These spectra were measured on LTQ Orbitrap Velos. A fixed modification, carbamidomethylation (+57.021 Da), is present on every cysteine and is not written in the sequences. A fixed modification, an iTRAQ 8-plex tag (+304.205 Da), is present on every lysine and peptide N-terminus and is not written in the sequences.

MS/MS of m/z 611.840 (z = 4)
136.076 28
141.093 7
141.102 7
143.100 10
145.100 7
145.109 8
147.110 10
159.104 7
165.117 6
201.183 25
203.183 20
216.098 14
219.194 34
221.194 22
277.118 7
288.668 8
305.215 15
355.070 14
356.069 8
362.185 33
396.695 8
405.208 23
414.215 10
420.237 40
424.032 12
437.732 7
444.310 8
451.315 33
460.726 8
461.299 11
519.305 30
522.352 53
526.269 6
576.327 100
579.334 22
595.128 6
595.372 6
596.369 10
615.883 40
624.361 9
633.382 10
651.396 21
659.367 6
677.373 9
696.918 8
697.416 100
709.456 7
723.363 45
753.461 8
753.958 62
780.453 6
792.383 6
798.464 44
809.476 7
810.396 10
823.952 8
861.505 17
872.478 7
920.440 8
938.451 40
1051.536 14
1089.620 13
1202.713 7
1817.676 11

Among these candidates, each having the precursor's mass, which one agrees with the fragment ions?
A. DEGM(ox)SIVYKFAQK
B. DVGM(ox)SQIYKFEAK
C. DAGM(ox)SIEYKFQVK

B.

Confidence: 99%
Matched peaks: 136.076 [immonium Y]; 216.098 [internal SQ]; 277.118 [internal FE]; 305.215 [whole tag]; 405.208 [internal QIY]; 420.237 [b1]; 451.315 [y1]; 519.305 [b2]; 522.352 [y2]; 576.327 [b3]; 596.369 [internal YK]; 615.883 [y5²⁺]; 633.382 [y3-H2O]; 651.396 [y3]; 659.367 [b4-CH4SO]; 697.416 [y6²⁺]; 709.456 [internal IYK]; 723.363 [b4]; 753.958 [y7²⁺]; 780.453 [y4-H2O]; 792.383 [b5-H2O]; 798.464 [y4]; 809.476 [y8-NH3²⁺]; 810.396 [b5]; 823.952 [b9²⁺]; 861.505 [y9²⁺]; 872.478 [internal YKFE]; 920.440 [b6-H2O]; 938.451 [b6]; 1051.536 [b7]